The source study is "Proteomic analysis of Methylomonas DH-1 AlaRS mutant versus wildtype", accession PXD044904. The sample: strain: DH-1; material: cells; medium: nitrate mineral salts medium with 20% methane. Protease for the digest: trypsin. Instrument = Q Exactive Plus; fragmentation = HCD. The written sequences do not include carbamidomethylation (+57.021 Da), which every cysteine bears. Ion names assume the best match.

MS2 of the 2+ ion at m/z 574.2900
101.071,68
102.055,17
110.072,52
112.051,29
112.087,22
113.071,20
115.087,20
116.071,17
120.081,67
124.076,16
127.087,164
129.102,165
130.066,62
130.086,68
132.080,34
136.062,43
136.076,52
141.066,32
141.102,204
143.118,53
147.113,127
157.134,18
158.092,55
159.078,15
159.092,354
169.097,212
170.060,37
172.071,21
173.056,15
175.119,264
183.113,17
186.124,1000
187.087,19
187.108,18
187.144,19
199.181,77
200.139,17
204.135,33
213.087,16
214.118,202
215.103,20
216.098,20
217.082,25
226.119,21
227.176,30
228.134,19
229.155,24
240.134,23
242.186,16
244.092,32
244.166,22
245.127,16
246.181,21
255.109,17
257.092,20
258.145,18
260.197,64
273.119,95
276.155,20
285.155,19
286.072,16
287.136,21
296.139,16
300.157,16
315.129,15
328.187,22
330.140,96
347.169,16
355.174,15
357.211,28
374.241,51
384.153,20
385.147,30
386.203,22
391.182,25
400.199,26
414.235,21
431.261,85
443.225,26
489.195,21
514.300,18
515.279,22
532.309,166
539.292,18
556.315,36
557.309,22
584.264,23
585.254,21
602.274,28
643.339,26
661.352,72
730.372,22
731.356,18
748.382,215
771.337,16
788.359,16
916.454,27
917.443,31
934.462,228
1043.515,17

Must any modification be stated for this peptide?
No, nothing to report.

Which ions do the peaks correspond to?
147.113 (y1 +K) | 260.197 (y2 +L) | 374.241 (y3 +N) | 431.261 (y4 +G) | 532.309 (y5 +T) | 661.352 (y6 +E) | 748.382 (y7 +S) | 934.462 (y8 +W) | 214.118 (b2 +NV) | 400.199 (b3 +W) | 129.102 (y1-H2O) | 130.086 (y1-NH3) | 242.186 (y2-H2O) | 357.211 (y3-NH3) | 414.235 (y4-NH3) | 514.300 (y5-H2O) | 515.279 (y5-NH3) | 258.145 (y5-NH3²⁺) | 643.339 (y6-H2O) | 730.372 (y7-H2O) | 731.356 (y7-NH3) | 916.454 (y8-H2O) | 917.443 (y8-NH3) | 186.124 (a2) | 141.066 (internal TG-H2O) | 159.078 (internal TG) | 172.071 (internal GN) | 200.139 (internal NL-CO) | 217.082 (internal SE) | 228.134 (internal NL) | 255.109 (internal TGN-H2O) | 273.119 (internal TGN) | 285.155 (internal GNL) | 386.203 (internal TGNL) | 102.055 (imm E) | 159.092 (imm W)

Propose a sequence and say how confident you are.
NVWSETGNLK (0.99)

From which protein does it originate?
Type I secretion protein TolC (A1356_16530, A0A291IFP0, Methylomonas koyamae), residues 197 to 206; the same sequence is also encoded elsewhere (other genes: 2).